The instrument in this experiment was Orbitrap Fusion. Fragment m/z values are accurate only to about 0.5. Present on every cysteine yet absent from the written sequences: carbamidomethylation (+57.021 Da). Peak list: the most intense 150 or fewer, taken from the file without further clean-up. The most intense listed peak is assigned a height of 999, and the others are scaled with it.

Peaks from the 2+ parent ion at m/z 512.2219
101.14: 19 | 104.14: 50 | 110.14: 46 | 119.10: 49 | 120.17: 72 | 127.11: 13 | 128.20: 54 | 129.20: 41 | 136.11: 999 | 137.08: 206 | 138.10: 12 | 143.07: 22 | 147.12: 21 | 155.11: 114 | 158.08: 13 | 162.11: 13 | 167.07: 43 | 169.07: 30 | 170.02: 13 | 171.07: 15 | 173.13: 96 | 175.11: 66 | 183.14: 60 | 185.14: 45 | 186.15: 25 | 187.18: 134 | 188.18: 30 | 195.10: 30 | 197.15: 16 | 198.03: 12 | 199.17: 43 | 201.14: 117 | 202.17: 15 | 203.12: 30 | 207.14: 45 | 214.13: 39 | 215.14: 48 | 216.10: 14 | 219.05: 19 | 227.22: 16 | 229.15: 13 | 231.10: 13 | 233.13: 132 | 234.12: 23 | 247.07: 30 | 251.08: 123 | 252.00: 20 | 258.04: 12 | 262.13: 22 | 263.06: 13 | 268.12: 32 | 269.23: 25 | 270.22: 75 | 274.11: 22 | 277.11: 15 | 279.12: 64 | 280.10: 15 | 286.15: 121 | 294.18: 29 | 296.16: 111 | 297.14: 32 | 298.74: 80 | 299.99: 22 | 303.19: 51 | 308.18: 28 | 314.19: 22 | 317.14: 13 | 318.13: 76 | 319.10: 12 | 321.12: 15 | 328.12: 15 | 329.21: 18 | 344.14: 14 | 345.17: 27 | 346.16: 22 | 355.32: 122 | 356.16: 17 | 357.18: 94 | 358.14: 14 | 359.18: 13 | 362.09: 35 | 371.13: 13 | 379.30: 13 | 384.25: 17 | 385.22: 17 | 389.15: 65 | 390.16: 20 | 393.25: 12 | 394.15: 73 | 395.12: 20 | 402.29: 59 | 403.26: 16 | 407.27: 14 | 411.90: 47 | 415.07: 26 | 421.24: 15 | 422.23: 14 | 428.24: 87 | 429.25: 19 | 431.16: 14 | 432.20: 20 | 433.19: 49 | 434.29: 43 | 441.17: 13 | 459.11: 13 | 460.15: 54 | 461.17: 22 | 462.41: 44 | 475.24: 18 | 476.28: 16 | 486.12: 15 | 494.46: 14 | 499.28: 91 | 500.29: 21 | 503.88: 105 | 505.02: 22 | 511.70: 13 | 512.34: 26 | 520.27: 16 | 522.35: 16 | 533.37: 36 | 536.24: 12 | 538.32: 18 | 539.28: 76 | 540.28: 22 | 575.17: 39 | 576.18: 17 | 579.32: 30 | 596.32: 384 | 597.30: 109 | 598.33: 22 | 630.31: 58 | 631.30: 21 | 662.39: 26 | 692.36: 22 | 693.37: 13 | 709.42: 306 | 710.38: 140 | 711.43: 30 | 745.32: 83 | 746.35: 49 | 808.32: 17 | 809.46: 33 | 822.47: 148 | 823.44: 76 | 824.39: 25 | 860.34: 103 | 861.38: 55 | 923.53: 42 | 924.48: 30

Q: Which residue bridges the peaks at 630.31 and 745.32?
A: Gap: 115.01 | Match: aspartate (D) | Residue mass: 115.03

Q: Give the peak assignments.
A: y1 at 155.11; y2 at 286.15; y3 at 357.18; y4 at 428.24; y5 at 499.28; y6 at 630.31; y7 at 745.32; y8 at 860.34; b2 at 279.12; b3 at 394.15; b5 at 596.32; y2-H2O at 268.12; a2 at 251.08; Imm-M at 104.14; y3 iso1 at 358.14; b3 iso1 at 395.12; y4 iso1 at 429.25; y5 iso1 at 500.29; b5 iso1 at 597.30; y6 iso1 at 631.30; y7 iso1 at 746.35; y8 iso1 at 861.38

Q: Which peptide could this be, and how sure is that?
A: YDDMAAAMK(+8) (99%)